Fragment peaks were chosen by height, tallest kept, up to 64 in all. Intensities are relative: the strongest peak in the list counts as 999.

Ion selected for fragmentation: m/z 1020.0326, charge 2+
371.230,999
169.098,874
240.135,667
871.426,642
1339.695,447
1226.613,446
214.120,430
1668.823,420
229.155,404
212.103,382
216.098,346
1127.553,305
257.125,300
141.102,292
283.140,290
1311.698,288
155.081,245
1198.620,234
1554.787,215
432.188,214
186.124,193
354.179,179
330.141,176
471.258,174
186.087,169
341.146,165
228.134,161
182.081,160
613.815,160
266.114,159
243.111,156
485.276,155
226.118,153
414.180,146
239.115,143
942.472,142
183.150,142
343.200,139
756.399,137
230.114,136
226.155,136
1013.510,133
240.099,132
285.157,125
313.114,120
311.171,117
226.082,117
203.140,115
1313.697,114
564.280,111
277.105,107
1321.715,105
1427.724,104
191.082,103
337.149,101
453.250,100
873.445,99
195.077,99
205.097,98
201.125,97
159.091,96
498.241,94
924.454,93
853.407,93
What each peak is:
* 203.140 = y(2) +AL
* 371.230 = y(4) +PA
* 485.276 = y(5) +N
* 756.399 = b(7)
* 871.426 = b(8) +D
* 942.472 = b(9) +A
* 1013.510 = b(10) +A
* 1127.553 = b(11) +N
* 564.280 = b(11)++
* 1226.613 = b(12) +V
* 613.815 = b(12)++
* 1339.695 = b(13) +I
* 1554.787 = b(15) +SQ
* 1668.823 = b(16) +N
* 853.407 = b(8)-H2O
* 924.454 = b(9)-H2O
* 498.241 = b(10)-H2O++
* 1198.620 = a(12)
* 240.135 = int PAA
* 257.125 = int AAN
* 283.140 = int NPA
* 285.157 = int ANV
* 330.141 = int SQN
* 354.179 = int NPAA
Candidate: EASQRLADAANVISQNPAAL
Conf.: high, 99%
Molecular formula: C85H143N27O31
Monoisotopic mass: 2038.0443 Da
Intensity explained: 47%
Source protein: Protein QmcA (NITMOv2_0375, A0A0K2G754)
Order taken from the database: E1-A7, S14-Q15, P17-A18, A19-L20

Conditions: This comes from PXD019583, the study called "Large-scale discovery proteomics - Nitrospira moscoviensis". This one is from Nitrospira moscoviensis. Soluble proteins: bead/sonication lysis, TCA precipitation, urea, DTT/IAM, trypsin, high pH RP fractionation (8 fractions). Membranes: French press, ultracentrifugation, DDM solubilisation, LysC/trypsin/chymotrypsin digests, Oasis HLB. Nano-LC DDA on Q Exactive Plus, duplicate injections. Sample conditions: strain: M-1; genome: NZ_CP011801.1; material: cells; medium: NOB mineral salts medium with nitrite; setting: membrane bioreactor, steady state; extract: membrane protein fraction (DDM solubilised). The sample was digested using chymotrypsin.